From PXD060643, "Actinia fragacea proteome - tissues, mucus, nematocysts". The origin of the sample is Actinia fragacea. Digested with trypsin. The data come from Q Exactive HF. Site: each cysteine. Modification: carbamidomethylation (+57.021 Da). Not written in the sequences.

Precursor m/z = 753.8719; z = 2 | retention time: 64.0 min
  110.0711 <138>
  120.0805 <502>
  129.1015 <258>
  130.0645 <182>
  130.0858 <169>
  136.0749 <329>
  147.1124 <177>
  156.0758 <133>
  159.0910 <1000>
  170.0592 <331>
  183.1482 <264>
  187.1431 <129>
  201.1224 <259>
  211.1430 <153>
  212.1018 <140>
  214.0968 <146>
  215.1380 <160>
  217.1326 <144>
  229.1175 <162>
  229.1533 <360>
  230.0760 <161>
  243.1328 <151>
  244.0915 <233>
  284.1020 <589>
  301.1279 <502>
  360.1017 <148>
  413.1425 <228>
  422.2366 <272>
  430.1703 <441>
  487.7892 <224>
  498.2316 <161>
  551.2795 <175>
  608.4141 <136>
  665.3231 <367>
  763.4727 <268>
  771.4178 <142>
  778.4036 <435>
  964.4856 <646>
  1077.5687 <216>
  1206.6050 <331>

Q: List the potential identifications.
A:
  WNEIWLNEGFAK: 0.99

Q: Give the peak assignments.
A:
m/z 120.0805: immonium F
m/z 129.1015: y1-H2O
m/z 130.0858: y1-NH3
m/z 147.1124: y1
m/z 159.0910: immonium W
m/z 201.1224: y2-NH3
m/z 215.1380: int(EI-CO)
m/z 243.1328: int(EI)
m/z 244.0915: int(NE)
m/z 284.1020: b2-NH3
m/z 301.1279: b2
m/z 413.1425: b3-NH3
m/z 422.2366: y4
m/z 430.1703: b3
m/z 551.2795: y5
m/z 665.3231: y6
m/z 778.4036: y7
m/z 964.4856: y8
m/z 1077.5687: y9
m/z 1206.6050: y10

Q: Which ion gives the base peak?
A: The peak at m/z 159.0910 is assigned to immonium W, which represents the immonium ion of tryptophan.

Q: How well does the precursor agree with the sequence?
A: Against the calculated m/z of 753.8724, the error is -0.7 ppm.

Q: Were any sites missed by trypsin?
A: No missed cleavages.

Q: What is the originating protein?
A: Aminopeptidase (LOC116303662, A0A6P8IQB2, Actinia tenebrosa), residues 418 to 429.